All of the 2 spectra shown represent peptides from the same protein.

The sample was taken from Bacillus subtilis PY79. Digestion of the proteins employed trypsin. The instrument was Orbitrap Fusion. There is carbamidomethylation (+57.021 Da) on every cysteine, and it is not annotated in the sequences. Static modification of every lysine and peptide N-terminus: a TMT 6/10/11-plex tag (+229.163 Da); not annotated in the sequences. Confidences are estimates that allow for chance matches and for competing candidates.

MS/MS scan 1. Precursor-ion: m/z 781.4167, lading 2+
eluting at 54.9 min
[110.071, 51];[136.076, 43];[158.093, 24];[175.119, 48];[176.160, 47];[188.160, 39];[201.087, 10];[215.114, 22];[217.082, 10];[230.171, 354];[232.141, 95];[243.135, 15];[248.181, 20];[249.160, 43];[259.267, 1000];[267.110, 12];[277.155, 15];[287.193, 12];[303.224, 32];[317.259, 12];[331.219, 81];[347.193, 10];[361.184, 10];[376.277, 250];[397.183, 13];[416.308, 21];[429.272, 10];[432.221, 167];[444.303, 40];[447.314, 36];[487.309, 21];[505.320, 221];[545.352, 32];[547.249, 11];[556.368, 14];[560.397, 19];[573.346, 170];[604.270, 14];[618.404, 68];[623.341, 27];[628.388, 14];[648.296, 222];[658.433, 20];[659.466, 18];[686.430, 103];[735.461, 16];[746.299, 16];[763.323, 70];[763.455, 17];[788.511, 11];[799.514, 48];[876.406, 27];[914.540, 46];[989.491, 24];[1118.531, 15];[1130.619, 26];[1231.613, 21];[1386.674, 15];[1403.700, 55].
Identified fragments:
- 175.119: y1
- 232.141: y2
- 361.184: y3
- 432.221: y4
- 547.249: y5
- 648.296: y6
- 763.323: y7
- 876.406: y8
- 989.491: y9
- 1118.531: y10
- 1231.613: y11
- 331.219: b1
- 444.303: b2
- 573.346: b3
- 686.430: b4
- 799.514: b5
- 914.540: b6
- 1130.619: b8
- 158.093: y1-NH3
- 215.114: y2-NH3
- 746.299: y7-NH3
- 303.224: a1
- 416.308: a2
- 545.352: a3
- 658.433: a4
- 230.171: cleaved tag
Match: TIEILN[Deamidated]TDAEGR, confident

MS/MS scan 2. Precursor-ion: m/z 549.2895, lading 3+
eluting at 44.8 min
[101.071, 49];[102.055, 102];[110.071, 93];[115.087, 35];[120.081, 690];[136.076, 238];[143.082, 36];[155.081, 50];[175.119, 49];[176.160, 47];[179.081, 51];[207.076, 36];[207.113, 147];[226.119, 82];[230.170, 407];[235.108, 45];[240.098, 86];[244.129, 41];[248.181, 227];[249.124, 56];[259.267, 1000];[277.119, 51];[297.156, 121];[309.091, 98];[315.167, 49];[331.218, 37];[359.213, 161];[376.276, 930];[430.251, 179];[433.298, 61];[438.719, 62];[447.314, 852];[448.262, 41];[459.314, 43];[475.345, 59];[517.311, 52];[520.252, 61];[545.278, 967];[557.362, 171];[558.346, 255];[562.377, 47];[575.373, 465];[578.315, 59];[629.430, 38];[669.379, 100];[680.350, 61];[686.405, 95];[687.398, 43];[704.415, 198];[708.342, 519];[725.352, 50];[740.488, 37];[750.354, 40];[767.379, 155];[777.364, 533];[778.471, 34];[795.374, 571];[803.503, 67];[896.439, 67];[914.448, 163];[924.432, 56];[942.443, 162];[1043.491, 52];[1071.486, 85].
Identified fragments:
- 376.276: y1
- 447.314: y2
- 575.373: y3
- 704.415: y4
- 359.213: b1
- 430.251: b2
- 545.278: b3
- 708.342: b4
- 795.374: b5
- 942.443: b6
- 1071.486: b7
- 557.362: y3-H2O
- 558.346: y3-NH3
- 686.405: y4-H2O
- 777.364: b5-H2O
- 924.432: b6-H2O
- 331.218: a1
- 680.350: a4
- 767.379: a5
- 914.448: a6
- 1043.491: a7
- 207.113: SF-CO internal
- 235.108: SF internal
- 249.124: FE-CO internal
- 277.119: FE internal
- 101.071: immonium Q
- 102.055: immonium E
- 120.081: immonium F
- 136.076: immonium Y
- 230.170: cleaved tag
Match: EAN[Deamidated]YSFEQAK, confident

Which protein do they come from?
Probable cytosol aminopeptidase (pepA, O32106).

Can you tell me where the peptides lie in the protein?
EANYSFEQAK (77-86), TIEILNTDAEGR (336-347).

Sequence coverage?
4% (22 of 500 residues).